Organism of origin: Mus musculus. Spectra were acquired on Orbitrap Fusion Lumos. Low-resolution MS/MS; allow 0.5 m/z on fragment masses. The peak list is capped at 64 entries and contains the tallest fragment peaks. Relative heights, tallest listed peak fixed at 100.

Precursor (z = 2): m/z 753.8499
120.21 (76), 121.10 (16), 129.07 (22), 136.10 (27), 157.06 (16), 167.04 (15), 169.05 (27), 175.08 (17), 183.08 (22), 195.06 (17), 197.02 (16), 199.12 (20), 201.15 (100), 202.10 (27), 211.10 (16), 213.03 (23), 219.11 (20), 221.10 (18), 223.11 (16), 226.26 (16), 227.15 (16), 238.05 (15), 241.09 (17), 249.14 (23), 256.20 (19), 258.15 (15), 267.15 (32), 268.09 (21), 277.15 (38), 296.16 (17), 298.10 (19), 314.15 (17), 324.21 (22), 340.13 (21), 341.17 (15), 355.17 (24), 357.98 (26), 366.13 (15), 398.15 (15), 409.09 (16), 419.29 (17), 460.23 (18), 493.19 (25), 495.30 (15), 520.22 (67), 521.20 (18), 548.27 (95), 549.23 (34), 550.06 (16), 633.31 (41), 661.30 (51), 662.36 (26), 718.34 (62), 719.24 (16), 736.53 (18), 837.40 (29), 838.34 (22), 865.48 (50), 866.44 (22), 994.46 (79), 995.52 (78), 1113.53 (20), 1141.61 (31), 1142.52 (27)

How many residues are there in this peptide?
13 residues long.

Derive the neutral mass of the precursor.
Neutral mass: 1505.685 Da; formula: (m/z − 1.00728) × 2.

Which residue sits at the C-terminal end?
Alanine, A.

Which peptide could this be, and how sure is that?
(-17.03)-QLADHLGFEFFEA
How sure: 0.99

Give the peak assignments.
120.21 → imm. F
201.15 → y2-H2O
219.11 → y2
296.16 → b3
366.13 → y3
520.22 → a5
548.27 → b5
549.23 → b5 isotope
661.30 → b6
662.36 → b6 isotope
718.34 → b7
719.24 → b7 isotope
837.40 → a8
865.48 → b8
866.44 → b8 isotope
994.46 → b9
1113.53 → a10
1141.61 → b10
1142.52 → b10 isotope

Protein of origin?
Ras-related protein Rab-3A (Rab3a, P63011), residues 152 to 164.